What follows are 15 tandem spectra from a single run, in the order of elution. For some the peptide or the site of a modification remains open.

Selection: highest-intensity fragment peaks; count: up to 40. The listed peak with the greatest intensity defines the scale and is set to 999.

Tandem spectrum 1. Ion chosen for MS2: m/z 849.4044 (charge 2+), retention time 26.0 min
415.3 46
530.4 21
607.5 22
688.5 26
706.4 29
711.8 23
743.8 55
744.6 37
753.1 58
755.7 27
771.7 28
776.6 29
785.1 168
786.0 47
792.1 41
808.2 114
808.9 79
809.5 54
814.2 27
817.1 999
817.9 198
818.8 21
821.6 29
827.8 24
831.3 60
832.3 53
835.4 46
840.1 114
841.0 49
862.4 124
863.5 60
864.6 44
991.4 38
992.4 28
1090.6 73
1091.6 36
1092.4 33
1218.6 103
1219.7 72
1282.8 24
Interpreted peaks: 862.4 (b7), 840.1 (precursor-H2O++), 1218.6 (b10), 1090.6 (b9), 1219.7 (b10 isotope), 863.5 (b7 isotope), 415.3 (b3), 835.4 (y7), 991.4 (b8), 1091.6 (b9 isotope), 706.4 (y6), 992.4 (b8 isotope)
Proposed peptide: REENFADEVKGQM(+15.99)K at M+1
Confidence: likely, 80%
Alternatives: anything else (unlikely, 20%)

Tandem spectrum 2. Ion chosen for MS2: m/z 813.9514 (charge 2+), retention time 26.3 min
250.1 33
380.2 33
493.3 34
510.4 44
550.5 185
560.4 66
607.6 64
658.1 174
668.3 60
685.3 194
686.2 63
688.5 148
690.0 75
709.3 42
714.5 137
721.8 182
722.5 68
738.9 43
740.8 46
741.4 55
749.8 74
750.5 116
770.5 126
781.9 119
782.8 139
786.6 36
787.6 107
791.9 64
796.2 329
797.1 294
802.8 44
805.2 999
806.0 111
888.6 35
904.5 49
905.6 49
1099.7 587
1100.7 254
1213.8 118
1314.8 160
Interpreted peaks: 805.2 (precursor-H2O++), 1099.7 (y9), 1100.7 (y9 isotope), 550.5 (y9++), 658.1 (y11++), 1314.8 (y11), 688.5 (y5), 714.5 (y12++), 770.5 (y6-NH3), 1213.8 (y10), 787.6 (y6), 722.5 (b7-NH3), 560.4 (y4), 510.4 (b5-H2O), 888.6 (y7)
Proposed peptide: QAITNPNTVQSIK(+57.02)R
Confidence: likely, 70%
Alternatives: anything else (unlikely, 30%)

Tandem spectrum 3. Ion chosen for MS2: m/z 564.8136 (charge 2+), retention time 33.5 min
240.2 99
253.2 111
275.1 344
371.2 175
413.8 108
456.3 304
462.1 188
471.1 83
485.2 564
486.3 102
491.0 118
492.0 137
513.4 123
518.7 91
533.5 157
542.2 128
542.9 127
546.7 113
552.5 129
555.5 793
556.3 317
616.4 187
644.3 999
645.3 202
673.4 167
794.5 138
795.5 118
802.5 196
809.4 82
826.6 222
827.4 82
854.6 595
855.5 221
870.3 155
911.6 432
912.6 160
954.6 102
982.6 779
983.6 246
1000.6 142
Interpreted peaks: 644.3 (b5), 555.5 (precursor-H2O++), 982.6 (b9), 854.6 (b7), 485.2 (y5), 911.6 (b8), 275.1 (y3), 456.3 (b3), 983.6 (b9 isotope), 855.5 (b7 isotope), 645.3 (b5 isotope), 802.5 (y8), 616.4 (y6), 371.2 (y4-NH3 or b6++), 673.4 (y7), 912.6 (b8 isotope), 492.0 (b9++), 513.4 (b4), 486.3 (y5 isotope)
Proposed peptide: (+57.02)-LREGMPIGAK
Confidence: likely, 70%
Alternatives: anything else (unlikely, 30%)

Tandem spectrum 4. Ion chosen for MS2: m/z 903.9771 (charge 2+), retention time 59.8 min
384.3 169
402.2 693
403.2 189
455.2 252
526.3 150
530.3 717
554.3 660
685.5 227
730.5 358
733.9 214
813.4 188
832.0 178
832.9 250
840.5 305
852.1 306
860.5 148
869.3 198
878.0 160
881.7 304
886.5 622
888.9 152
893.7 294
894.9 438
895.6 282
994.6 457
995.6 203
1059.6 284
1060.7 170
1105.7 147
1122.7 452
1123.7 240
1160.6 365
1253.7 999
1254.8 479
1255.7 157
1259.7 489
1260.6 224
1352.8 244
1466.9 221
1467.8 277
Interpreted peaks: 1253.7 (y11), 530.3 (y5), 402.2 (y4), 554.3 (b5), 1259.7 (b11-H2O), 1254.8 (y11 isotope), 994.6 (y9), 1122.7 (y10), 894.9 (precursor-H2O++), 1160.6 (b10-H2O), 730.5 (y7), 893.7 (y8), 1059.6 (b9-H2O), 455.2 (b4), 1352.8 (y12), 1123.7 (y10 isotope), 685.5 (b6), 1466.9 (y13), 733.9 (y13++), 995.6 (y9 isotope), 403.2 (y4 isotope), 813.4 (b7), 832.0 (y15++), 1060.7 (b9-H2O isotope), 384.3 (y4-H2O), 526.3 (a5), 1105.7 (y10-NH3)
Proposed peptide: (+57.02)-SPVNVMQTYTVKPGTK
Confidence: likely, 70%
Alternatives: anything else (unlikely, 30%)

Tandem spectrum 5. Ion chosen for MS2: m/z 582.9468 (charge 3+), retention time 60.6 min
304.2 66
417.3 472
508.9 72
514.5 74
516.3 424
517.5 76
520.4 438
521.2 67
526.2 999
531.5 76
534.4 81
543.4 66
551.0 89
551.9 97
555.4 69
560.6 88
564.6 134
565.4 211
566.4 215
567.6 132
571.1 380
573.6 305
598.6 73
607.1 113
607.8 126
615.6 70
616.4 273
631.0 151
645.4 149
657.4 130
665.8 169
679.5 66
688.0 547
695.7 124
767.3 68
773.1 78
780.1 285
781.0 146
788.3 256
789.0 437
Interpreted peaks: 688.0 (y11++), 417.3 (y3), 789.0 (y12++), 516.3 (y4), 780.1 (y12-H2O++), 616.4 (b5 or b10++), 566.4 (y9++), 665.8 (b11++), 631.0 (y10++), 645.4 (y5), 551.9 (b9++), 508.9 (y8++), 304.2 (y2)
Proposed peptide: GLW(+15.99)NEDKENEVIER
Confidence: likely, 70%
Alternatives: anything else (unlikely, 30%)

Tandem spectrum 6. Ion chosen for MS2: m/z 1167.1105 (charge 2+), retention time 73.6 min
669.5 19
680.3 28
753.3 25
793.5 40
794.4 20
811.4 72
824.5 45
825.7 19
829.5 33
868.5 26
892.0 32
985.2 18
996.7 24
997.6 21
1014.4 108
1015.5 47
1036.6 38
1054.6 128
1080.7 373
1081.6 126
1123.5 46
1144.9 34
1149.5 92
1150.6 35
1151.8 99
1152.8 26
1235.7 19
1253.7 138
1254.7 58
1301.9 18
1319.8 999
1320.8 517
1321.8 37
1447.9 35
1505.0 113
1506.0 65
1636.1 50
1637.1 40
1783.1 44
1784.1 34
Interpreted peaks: nothing assigned
Proposed peptide: no peptide assigned

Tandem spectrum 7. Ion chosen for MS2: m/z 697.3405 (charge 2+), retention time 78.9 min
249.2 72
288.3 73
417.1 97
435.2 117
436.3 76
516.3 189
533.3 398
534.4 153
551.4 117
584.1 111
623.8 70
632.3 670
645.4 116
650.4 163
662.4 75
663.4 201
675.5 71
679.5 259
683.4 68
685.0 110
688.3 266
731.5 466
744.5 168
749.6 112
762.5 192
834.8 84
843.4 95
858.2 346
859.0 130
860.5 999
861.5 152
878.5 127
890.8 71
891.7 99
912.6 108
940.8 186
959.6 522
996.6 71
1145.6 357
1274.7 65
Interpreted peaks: nothing assigned
Proposed peptide: not identified

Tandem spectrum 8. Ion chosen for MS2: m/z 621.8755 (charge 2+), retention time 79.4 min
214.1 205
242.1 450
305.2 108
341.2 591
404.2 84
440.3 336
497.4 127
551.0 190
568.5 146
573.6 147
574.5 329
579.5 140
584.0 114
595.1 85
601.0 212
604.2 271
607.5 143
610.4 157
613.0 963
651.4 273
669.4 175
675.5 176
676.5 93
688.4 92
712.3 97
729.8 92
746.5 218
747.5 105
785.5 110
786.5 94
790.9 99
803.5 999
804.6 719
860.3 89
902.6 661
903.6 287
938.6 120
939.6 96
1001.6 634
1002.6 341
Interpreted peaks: 803.5 (y9), 613.0 (precursor-H2O++), 902.6 (y10), 1001.6 (y11), 341.2 (b3), 242.1 (b2), 1002.6 (y11 isotope), 440.3 (b4), 574.5 (y6), 903.6 (y10 isotope), 651.4 (b7-H2O), 746.5 (y8), 214.1 (a2), 675.5 (y7), 669.4 (b7), 568.5 (b6), 497.4 (b5), 938.6 (b10), 785.5 (y9-H2O), 305.2 (y3), 747.5 (y8 isotope), 676.5 (y7 isotope), 404.2 (y4)
Proposed peptide: (+57.02)-LAVVGATGLVGTK
Confidence: likely, 70%
Alternatives: anything else (unlikely, 30%)

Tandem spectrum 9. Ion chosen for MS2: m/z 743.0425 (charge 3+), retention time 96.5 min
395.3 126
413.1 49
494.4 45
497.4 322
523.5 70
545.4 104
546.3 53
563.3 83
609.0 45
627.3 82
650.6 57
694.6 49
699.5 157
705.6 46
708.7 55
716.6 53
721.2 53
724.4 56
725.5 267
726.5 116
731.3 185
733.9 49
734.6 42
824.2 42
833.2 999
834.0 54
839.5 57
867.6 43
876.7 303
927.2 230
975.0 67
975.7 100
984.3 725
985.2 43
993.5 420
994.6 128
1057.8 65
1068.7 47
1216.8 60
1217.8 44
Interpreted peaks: 833.2 (y15++), 984.3 (y18++), 993.5 (y9 or b9), 497.4 (y9++ or b9++), 876.7 (y16++), 927.2 (y17++), 699.5 (y19-H2O+++), 563.3 (b5), 627.3 (y5), 839.5 (y7), 724.4 (y6-H2O), 867.6 (y16-H2O++)
Proposed peptide: LFNTSPVFSQIPGPN(+0.98)HVESR
Confidence: probable, 95%
Error: -0.6 ppm
Order taken from the database: L1-F2, P6-G13, P14-N15, H16-R20

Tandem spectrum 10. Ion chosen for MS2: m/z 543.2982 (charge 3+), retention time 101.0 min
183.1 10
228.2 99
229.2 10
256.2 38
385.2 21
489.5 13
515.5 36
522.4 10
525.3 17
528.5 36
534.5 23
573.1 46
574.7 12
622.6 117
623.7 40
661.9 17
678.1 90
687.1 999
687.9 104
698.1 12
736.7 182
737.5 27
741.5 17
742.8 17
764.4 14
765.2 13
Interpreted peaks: 687.1 (y11++), 736.7 (y12++), 622.6 (y10++), 228.2 (a2), 678.1 (y11-H2O++), 573.1 (y9++), 256.2 (b2), 515.5 (y8++), 385.2 (b3)
Proposed peptide: (+57.02)-VVEVDQALLDKWR
Confidence: likely, 70%
Alternatives: anything else (unlikely, 30%)

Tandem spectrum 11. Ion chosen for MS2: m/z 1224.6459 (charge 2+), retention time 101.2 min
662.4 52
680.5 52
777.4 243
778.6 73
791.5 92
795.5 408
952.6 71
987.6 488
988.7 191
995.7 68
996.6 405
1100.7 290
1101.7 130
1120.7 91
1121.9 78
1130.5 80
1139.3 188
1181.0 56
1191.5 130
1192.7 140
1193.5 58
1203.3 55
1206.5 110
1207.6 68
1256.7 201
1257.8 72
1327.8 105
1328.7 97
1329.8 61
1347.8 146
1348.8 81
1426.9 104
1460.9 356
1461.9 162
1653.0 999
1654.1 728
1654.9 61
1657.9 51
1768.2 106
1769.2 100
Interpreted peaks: 1653.0 (y16), 1654.1 (y16 isotope), 987.6 (y9), 795.5 (b8), 1460.9 (b15), 1100.7 (y10), 777.4 (b8-H2O), 1256.7 (y12), 988.7 (y9 isotope), 1139.3 (y22++), 1461.9 (b15 isotope), 1347.8 (b14), 1101.7 (y10 isotope), 1327.8 (y13), 1426.9 (y14), 1328.7 (y13 isotope), 791.5 (y7), 1120.7 (b11), 1348.8 (b14 isotope), 1121.9 (b11 isotope), 1257.8 (y12 isotope), 662.4 (b7-H2O), 680.5 (b7)
Proposed peptide: IGHTGTLDPEVAGVLPVC(+57.02)IGNATR at M+1
Confidence: probable, 90%
Order taken from the database: I1-G2, H3-L7, P9-E10, G13-V14, P16-V17, C18-R24

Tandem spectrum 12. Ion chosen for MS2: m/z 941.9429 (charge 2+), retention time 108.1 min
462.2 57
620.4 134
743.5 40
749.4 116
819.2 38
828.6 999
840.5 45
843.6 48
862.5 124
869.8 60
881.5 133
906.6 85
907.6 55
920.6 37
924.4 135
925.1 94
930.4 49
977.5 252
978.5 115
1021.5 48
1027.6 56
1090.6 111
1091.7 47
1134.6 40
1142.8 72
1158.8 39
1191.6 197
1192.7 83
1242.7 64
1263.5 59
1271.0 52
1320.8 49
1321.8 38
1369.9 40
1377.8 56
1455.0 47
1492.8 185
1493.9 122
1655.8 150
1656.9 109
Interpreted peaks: 828.6 (y14++), 977.5 (y8), 1191.6 (y10), 1492.8 (y13), 1655.8 (y14), 620.4 (y5), 862.5 (y7), 1493.9 (y13 isotope), 749.4 (y6), 978.5 (y8 isotope), 1090.6 (y9), 1656.9 (y14 isotope), 906.6 (b8), 1192.7 (y10 isotope), 1263.5 (b11), 462.2 (y3), 1377.8 (y12), 907.6 (b8 isotope), 1320.8 (y11), 1021.5 (b9), 1091.7 (y9 isotope), 1134.6 (b10), 1321.8 (y11 isotope)
Proposed peptide: VQYN(+0.98)GETIDLESAWTR
Confidence: confident, 98%
Error: -1.7 ppm
Order taken from the database: V1-Q2, S12-A13, W14-R16

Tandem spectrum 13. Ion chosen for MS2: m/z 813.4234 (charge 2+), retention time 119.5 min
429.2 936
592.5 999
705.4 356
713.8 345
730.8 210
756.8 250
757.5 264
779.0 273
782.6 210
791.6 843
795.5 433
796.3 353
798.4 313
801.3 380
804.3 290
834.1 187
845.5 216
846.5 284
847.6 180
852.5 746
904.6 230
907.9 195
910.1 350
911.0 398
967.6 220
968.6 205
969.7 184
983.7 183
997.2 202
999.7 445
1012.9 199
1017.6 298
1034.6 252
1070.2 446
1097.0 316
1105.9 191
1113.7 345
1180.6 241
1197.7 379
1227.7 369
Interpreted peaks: 592.5 (y5), 429.2 (y4), 852.5 (y7), 999.7 (y8), 1197.7 (b10), 1227.7 (y10), 705.4 (y6), 1113.7 (y9), 1017.6 (b9-NH3), 1034.6 (b9), 1180.6 (b10-NH3), 904.6 (b8-NH3)
Proposed peptide: LN(+0.98)GLNNFFIYPGQK
Confidence: probable, 95%
Error: +4.5 ppm
Order taken from the database: L1-L4, P11-K14

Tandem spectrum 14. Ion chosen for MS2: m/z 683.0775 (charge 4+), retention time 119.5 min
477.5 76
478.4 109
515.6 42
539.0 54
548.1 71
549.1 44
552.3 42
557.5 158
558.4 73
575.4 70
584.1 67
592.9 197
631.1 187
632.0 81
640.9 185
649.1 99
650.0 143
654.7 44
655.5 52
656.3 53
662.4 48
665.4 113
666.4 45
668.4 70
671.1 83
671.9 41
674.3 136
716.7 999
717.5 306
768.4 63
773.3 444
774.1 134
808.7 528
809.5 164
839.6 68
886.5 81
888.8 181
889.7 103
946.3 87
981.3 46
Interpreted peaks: 716.7 (y12++), 808.7 (y14++), 773.3 (y6 or y13++), 592.9 (b10++ or y15+++), 888.8 (y15++), 557.5 (b9++), 674.3 (y5), 575.4 (y4), 768.4 (b6), 656.3 (y5-H2O)
Proposed peptide: DRDM(+15.99)SFANC(+57.02)ALPYVIGEVVEDRR at M+1
Confidence: probable, 90%
Order taken from the database: D1-F6, A7-N8, A10-L11, P12-V18, E20-R23

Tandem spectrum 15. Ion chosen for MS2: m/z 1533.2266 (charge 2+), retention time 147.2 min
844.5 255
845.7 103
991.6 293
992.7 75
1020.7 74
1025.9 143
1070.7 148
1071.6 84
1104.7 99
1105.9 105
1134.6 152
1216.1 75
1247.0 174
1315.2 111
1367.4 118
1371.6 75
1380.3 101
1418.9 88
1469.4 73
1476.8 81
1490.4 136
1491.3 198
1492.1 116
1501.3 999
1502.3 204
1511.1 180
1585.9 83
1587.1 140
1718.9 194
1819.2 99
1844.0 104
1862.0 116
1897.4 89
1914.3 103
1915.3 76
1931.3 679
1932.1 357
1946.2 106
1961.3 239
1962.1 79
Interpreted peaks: 1931.3 (y17), 1932.1 (y17 isotope), 991.6 (y9), 844.5 (y8), 1718.9 (y15), 1134.6 (b9), 1367.4 (b23++), 1862.0 (b15), 1844.0 (b15-H2O), 845.7 (y8 isotope), 1104.7 (y10), 992.7 (y9 isotope)
Proposed peptide: IEESDM(+15.99)YLHPDLDTWVIFPWTAGQGK at M+1
Confidence: probable, 85%
Alternatives: anything else (unlikely, 15%)
Order taken from the database: I1-H9, P10-D11, L12-W15, P19-G23, Q24-K26

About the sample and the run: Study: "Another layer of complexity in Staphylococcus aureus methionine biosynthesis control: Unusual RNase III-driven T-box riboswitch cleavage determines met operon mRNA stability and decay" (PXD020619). Organism of origin: Staphylococcus aureus subsp. aureus str. Newman. Recorded for this sample: strain: Newman; material: cells; medium: chemically defined medium without methionine; treatment: methionine addition after methionine deprivation; dose: 10 mM methionine; time: 60 min after methionine addition; method: Orbitrap Elite, label-free. Proteolysis: trypsin. Fragmentation used: CID. Fragment m/z values are accurate only to about 0.5.